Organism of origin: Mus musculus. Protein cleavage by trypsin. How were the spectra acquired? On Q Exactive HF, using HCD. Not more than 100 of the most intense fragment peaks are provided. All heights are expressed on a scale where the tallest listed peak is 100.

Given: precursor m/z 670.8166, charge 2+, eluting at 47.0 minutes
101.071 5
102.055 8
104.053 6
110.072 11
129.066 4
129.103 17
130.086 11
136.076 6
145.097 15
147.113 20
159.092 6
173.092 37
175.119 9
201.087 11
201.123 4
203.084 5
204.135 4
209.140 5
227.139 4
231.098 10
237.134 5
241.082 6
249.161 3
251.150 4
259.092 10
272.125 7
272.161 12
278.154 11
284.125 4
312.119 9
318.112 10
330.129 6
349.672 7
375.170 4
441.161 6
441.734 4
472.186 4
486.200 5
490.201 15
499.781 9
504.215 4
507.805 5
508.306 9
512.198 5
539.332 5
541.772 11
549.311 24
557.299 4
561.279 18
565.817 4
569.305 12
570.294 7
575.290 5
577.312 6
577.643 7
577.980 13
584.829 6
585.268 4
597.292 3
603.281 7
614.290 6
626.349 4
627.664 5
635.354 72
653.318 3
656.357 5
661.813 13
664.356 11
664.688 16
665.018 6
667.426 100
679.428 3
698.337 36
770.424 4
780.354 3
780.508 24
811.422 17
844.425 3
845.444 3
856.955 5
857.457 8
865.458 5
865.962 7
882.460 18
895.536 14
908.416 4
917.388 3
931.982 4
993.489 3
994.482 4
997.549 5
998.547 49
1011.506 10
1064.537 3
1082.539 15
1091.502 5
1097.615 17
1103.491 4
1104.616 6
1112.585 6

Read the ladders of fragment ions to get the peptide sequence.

Neutral mass 1339.619 Da (precursor m/z 670.8166, 2+).

y ions, from the C-terminus, starting at water plus a proton (19.018):
y1 175.119: +156.101 = R
y? 561.279: +386.160 = an unassigned stretch
y? 698.337: +137.058 = H
y? 811.422: +113.085 = L/I
y? 882.460: +71.038 = A
y? 1011.506: +129.046 = E
y? 1082.539: +71.033 = A
Remaining mass between the last y ion and MH+: 258.09 = tentatively E + E

b ladder as read from the N-terminus, with a proton (1.007) as the base:
b2 259.092: +258.085 = tentatively E + E
b3 330.129: +71.037 = A
b? 780.354: +450.225 = an unassigned stretch

Together the steps give {258.085}AEALH{386.160}R, with each open stretch written as its mass. Read L as L or I.

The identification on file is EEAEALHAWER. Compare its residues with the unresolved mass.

The gap of 258.085 is EE, calculated 258.085.
The gap of 386.160 is AWE, calculated 386.159.
Its calculated mass is 1339.616 Da, and the precursor gives 1339.619.

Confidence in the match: 99%
Labelled peaks: 102.055 a1 | 110.072 immonium H | 159.092 immonium W | 175.119 y1 | 231.098 a2 | 241.082 b2-H2O | 259.092 b2 | 272.125 int(AEA) | 312.119 b3-H2O | 330.129 b3 | 349.672 y5++ | 441.161 b4-H2O | 441.734 y7++ | 512.198 b5-H2O | 541.772 y9++ | 561.279 y4 | 597.292 y10-H2O++ | 661.813 precursor-H2O++ | 698.337 y5 | 780.354 b7 | 811.422 y6 | 882.460 y7 | 993.489 y8-H2O | 994.482 y8-NH3 | 1011.506 y8 | 1064.537 y9-H2O | 1082.539 y9